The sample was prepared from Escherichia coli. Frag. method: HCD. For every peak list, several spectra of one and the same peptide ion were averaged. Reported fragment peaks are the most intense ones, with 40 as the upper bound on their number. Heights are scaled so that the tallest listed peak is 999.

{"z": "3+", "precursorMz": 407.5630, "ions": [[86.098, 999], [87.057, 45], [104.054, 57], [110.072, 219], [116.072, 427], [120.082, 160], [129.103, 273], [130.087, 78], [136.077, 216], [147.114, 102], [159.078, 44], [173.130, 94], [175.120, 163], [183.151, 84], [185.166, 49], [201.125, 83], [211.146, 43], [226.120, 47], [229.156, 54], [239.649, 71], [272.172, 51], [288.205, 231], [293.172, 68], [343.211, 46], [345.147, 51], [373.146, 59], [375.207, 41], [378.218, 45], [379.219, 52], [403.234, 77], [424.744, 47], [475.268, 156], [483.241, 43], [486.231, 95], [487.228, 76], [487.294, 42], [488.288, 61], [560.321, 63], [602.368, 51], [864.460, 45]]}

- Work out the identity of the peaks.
  - y(1), 175.12
- y(3)²⁺, 239.65
- y(6)²⁺, 375.21
- y(7)²⁺, 424.74
- y(8)²⁺, 475.27
- y(10)²⁺, 560.32
- b(2), 159.08
- immonium L/I, 86.10
- immonium F, 120.08

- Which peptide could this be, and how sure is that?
  1. TGITVVGDFRR 0.99

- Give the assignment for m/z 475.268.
  Ion: y(8)²⁺. m/z: 475.268. Corresponds to the last 8 residues (TVVGDFRR), charge 2+.

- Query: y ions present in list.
  y1, y3, y6, y7, y8 and y10.

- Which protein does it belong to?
  Anhydro-N-acetylmuramic acid kinase (anmK, P77570), residues 125 to 135.